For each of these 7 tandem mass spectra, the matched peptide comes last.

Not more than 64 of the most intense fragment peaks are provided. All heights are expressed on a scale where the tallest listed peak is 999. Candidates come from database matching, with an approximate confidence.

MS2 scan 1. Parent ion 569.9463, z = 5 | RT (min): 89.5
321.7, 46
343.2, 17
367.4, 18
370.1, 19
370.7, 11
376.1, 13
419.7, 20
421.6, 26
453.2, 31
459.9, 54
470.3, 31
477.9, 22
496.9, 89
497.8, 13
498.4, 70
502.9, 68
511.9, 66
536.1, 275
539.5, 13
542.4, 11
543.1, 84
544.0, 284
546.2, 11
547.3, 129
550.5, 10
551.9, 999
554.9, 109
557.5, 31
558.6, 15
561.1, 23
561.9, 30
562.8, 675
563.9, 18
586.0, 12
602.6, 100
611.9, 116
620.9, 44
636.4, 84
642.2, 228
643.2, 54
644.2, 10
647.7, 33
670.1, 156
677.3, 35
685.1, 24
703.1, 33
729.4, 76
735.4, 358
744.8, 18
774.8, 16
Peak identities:
  636.4 y11 3+
  670.1 y12 3+
  642.2 b4
  620.9 b10 2+
  735.4 b12 2+
  611.9 b10-H2O 2+
  643.2 b4 isotope
Likeliest peptide: [+229.1629]-AEIVPVTTTVLDDK[+229.1629]GDK[+229.1629]K[+229.1629]
Confidence: confident

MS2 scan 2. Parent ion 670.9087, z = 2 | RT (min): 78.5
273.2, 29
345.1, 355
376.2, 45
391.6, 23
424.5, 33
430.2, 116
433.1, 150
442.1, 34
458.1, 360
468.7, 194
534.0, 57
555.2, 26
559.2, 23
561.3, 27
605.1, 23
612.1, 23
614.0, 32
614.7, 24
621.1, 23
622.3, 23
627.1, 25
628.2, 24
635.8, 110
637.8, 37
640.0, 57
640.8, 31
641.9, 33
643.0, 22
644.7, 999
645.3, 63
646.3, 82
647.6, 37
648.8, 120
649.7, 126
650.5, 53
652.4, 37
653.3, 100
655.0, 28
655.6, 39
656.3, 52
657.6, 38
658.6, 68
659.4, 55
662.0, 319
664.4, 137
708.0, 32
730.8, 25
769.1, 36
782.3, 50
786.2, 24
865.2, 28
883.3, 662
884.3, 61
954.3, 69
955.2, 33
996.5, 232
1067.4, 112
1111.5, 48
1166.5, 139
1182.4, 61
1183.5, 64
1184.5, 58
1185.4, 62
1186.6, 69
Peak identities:
  559.2 y5
  996.5 y9
  345.1 b1
  555.2 b3
  782.3 b5
  954.3 b7
  1067.4 b8
  1166.5 b9
  433.1 y8-H2O 2+
  430.2 a2
  458.1 y4 or b2
  883.3 y8 or b6
  662.0 p-H2O 2+
  955.2 b7 isotope
Likeliest peptide: [+229.1629]-DIPNLTALVR
Confidence: confident

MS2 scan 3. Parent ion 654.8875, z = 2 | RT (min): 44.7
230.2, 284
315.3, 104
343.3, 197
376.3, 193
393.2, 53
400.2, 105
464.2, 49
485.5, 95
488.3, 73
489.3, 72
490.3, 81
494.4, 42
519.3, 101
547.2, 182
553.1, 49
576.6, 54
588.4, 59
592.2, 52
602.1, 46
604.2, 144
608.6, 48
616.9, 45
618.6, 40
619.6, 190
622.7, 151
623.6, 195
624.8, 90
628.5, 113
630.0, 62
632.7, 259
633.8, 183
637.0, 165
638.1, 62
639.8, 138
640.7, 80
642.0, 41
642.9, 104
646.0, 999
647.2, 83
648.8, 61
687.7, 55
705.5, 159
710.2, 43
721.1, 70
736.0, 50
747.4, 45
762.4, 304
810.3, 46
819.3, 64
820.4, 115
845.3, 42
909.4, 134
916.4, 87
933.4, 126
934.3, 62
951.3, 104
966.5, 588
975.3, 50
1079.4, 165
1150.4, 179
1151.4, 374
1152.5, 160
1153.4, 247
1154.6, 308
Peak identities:
  376.3 y1
  490.3 y2
  762.4 y5
  909.4 y6
  966.5 y7
  343.3 b1
  400.2 b2
  547.2 b3
  819.3 b6
  933.4 b7
  916.4 b7-NH3
  315.3 a1
  519.3 a3
  604.2 y3 or b4
  705.5 y4 or b5
  646.0 p-H2O 2+
  934.3 b7 isotope
Likeliest peptide: [+229.1629]-LGFGTNNK[+229.1629]
Confidence: confident

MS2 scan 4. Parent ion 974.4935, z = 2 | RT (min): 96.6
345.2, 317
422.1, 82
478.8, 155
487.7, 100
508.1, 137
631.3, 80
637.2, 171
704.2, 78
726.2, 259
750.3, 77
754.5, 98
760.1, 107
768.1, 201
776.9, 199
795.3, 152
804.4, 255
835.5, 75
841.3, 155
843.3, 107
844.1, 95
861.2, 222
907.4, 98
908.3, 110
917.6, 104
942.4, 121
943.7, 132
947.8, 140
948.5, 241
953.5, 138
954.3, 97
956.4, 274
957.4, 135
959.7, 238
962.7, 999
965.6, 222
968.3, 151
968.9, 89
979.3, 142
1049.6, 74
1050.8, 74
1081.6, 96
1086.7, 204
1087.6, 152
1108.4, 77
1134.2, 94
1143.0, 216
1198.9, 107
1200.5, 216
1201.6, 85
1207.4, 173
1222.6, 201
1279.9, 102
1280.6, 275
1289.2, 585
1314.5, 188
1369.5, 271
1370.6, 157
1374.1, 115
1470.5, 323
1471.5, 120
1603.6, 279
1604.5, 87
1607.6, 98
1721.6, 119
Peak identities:
  508.1 y3
  768.1 y5
  942.4 y7
  704.2 y11 2+
  1603.6 y13
  345.2 b1
  843.3 b6
  750.3 y5-H2O
  965.6 p-H2O 2+
  1604.5 y13 isotope
Likeliest peptide: [+229.1629]-DPVSSQYSSFLFWR
Confidence: fairly confident

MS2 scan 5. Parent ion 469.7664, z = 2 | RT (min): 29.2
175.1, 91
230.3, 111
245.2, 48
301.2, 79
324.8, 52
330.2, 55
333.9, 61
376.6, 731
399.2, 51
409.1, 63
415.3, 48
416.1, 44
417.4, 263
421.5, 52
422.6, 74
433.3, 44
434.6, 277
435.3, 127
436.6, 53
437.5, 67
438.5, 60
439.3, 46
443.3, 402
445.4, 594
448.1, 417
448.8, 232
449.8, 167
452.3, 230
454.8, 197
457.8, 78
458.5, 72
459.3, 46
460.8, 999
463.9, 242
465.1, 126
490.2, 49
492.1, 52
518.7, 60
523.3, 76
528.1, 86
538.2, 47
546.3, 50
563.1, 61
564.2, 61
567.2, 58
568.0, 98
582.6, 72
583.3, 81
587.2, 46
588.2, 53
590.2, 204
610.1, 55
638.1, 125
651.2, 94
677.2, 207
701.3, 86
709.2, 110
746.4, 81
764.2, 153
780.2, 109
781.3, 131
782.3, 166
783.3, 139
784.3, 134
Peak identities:
  175.1 y1
  567.2 y5
  638.1 y6
  301.2 b1
  443.3 b3
  590.2 b4
  677.2 b5
  764.2 b6
  746.4 b6-H2O
  460.8 p-H2O 2+
Likeliest peptide: [+229.1629]-AAAFSSR
Confidence: fairly confident

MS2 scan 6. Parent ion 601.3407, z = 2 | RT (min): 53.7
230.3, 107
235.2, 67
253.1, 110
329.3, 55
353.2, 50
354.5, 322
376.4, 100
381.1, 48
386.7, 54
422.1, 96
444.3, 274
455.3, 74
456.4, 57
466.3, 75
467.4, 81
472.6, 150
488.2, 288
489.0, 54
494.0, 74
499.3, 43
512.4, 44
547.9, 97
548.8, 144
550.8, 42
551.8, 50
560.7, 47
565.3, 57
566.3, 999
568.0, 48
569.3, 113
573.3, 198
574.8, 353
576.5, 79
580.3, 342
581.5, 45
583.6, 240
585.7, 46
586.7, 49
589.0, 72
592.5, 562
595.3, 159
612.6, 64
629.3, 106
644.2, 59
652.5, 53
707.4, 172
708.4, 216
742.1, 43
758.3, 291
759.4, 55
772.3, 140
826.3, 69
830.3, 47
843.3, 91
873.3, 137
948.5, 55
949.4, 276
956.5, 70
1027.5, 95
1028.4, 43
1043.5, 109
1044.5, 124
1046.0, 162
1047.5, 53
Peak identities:
  629.3 y6
  758.3 y7
  873.3 y8
  329.3 b1
  444.3 b2
  573.3 b3
  644.2 b4
  772.3 b5
  843.3 b6
  956.5 b7
  1027.5 b8
  826.3 b6-NH3
  592.5 p-H2O 2+
  759.4 y7 isotope
  1028.4 b8 isotope
Likeliest peptide: [+229.1629]-VDEAQALAR
Confidence: confident

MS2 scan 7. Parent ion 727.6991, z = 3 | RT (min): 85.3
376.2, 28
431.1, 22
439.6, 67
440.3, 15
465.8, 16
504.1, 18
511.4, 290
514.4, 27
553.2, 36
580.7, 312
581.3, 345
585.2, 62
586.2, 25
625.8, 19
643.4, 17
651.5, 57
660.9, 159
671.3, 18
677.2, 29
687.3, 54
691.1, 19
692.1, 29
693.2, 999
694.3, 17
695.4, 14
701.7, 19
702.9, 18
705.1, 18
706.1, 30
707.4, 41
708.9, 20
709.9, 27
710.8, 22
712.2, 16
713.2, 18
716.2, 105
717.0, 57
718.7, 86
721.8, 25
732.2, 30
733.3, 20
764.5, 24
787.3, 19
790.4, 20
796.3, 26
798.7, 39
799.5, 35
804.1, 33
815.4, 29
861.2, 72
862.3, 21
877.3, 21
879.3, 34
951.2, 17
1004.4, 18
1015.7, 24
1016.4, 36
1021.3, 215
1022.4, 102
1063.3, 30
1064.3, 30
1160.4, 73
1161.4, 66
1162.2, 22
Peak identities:
  585.2 y5
  732.2 y6
  879.3 y7
  1160.4 y10
  581.3 y10 2+
  660.9 y11 2+
  553.2 b2
  861.2 b5
  1021.3 b6
  511.4 b6 2+
  798.7 b11 2+
  716.2 b10-H2O 2+
  586.2 y5 isotope
  862.3 b5 isotope
  1022.4 b6 isotope
  1161.4 y10 isotope
Likeliest peptide: [+229.1629]-YC[+57.0215]PPNC[+57.0215]PPSFFPITVR
Confidence: fairly confident

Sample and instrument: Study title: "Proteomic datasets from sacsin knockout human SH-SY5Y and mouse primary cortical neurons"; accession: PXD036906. Taxonomy: Mus musculus. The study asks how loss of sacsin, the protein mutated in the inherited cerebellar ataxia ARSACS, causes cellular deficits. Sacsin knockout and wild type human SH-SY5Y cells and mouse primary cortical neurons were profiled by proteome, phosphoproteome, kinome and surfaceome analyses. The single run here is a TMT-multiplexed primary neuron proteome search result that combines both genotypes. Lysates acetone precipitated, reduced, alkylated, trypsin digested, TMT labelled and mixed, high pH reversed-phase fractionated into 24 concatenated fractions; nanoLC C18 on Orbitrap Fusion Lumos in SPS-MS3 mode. Protein cleavage by trypsin. Fragment ions were generated by CID. MS2 resolution: low (0.5 m/z tolerance).